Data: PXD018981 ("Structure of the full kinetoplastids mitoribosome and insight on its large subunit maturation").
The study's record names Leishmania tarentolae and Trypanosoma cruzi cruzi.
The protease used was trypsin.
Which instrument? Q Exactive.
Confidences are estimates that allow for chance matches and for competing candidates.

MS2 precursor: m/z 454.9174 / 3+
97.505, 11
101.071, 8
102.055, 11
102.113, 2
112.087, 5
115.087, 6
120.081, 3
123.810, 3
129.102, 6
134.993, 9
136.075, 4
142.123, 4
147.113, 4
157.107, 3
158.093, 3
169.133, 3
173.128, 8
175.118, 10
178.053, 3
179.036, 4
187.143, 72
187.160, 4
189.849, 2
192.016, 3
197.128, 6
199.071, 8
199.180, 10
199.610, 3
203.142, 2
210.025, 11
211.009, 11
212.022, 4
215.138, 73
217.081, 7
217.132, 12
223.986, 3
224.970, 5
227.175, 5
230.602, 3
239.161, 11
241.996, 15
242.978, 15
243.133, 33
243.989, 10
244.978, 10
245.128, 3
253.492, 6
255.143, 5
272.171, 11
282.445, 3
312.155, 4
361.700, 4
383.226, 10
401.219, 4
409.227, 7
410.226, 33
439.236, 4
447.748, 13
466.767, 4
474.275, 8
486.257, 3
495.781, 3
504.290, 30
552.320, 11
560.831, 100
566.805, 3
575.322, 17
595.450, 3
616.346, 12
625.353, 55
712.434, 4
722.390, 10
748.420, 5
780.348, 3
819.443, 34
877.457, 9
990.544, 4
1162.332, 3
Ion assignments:
- b2, 215.138
- a2, 187.143
- y8, 819.443
- y8^2+, 410.226
- y6, 575.322
- imm E, 102.055
- y7, 722.390
- y1, 175.118
- y5, 474.275
- b2-18, 197.128
- imm R-17, 112.087
- y7^2+, 361.700
- y8-18^2+, 401.219
- y9^2+, 466.767
- y1-17, 158.093
- y1-18, 157.107
- imm F, 120.081
Sequence: TLESLPFTGKGGR [99%]
Error: +0.0 ppm | Explained intensity: 34% | Cleavages seen: 7 of 12 | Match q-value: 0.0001 | Order taken from the database: T1-L2, E3-S4, G9-G12